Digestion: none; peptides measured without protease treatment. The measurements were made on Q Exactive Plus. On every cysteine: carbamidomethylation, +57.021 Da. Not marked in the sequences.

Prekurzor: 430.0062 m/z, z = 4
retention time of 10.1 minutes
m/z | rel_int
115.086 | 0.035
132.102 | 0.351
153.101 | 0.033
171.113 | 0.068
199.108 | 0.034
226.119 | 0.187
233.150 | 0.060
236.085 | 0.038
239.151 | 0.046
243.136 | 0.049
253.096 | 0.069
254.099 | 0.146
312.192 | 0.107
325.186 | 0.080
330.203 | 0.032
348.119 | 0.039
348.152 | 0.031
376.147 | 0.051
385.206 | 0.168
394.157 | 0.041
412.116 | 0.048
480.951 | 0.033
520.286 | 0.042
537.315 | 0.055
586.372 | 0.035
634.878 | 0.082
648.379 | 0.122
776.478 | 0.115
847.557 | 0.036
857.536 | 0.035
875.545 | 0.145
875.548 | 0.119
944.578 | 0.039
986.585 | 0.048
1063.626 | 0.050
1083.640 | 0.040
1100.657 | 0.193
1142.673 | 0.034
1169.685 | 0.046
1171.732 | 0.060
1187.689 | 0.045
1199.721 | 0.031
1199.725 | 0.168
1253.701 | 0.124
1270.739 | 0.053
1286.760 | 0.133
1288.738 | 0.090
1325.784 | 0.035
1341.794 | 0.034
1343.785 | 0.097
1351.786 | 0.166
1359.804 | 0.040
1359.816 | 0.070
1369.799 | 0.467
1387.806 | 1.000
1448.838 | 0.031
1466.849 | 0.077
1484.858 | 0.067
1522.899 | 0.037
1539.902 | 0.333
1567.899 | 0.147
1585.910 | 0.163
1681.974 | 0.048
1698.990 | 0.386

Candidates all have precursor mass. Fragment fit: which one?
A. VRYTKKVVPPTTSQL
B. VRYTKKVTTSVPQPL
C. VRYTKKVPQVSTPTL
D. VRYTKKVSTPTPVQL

C, i.e. VRYTKKVPQVSTPTL.

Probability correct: 99%
Annotation: 132.10 is y1; 233.15 is y2; 330.20 is y3; 520.29 is b4; 648.38 is b5; 776.48 is b6; 875.55 is b7; 1100.66 is b9; 1199.73 is b10; 1286.76 is b11; 1387.81 is b12; 1484.86 is b13; 1585.91 is b14; 312.19 is y3-H2O; 239.15 is b2-NH3; 857.54 is b7-H2O; 1083.64 is b9-NH3; 634.88 is b11-H2O 2+; 1369.80 is b12-H2O; 1466.85 is b13-H2O; 1567.90 is b14-H2O; 847.56 is a7; 1171.73 is a10; 1359.82 is a12; 171.11 is TP-CO internal; 199.11 is TP internal; 226.12 is PQ internal; 325.19 is VPQ internal; 385.21 is VSTP internal